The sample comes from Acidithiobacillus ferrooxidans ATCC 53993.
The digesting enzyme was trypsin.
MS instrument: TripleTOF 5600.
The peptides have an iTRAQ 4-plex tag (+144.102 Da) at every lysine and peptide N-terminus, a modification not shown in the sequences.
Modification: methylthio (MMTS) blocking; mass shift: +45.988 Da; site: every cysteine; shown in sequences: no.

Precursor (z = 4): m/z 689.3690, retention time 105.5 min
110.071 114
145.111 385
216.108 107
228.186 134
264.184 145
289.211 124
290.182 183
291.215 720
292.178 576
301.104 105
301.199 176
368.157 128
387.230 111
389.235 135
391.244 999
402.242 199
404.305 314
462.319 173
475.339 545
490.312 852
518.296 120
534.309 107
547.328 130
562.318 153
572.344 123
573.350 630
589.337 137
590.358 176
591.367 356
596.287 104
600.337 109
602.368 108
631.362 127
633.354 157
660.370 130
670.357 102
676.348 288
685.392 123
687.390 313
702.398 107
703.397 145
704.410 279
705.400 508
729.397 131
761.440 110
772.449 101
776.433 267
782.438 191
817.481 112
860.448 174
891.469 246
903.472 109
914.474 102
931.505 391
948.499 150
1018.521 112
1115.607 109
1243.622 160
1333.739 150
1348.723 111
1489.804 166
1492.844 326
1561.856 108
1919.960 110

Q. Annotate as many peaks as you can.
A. y1+ = 291.22, y2+ = 404.31, y3+ = 475.34, y4+ = 590.36, y5+ = 704.41, y6+ = 817.48, y8++ = 602.37, y10++ = 703.40, y11+ = 1492.84, y12++ = 782.44, b1+ = 292.18, b2+ = 391.24, b3+ = 490.31, b4+ = 591.37, b5+ = 705.40, b6+ = 776.43, b7+ = 891.47, b8+ = 948.50, y4-H2O+ = 572.34, b4-H2O+ = 573.35, b5-H2O+ = 687.39, b15-H2O++ = 903.47, b16-H2O+ = 1919.96, a1+ = 264.18, a3+ = 462.32, int(SAMK) = 562.32, intact tag = 145.11

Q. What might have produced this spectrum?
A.
* FVVTNADGNEASAMKNINDALK (prob. 0.99)

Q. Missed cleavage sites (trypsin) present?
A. 1, located after K15.

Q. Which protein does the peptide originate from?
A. Phosphoketolase (DN052_07850, A0A2W1K3I8), residues 410 to 431; it is shared, with other genes numbering 1.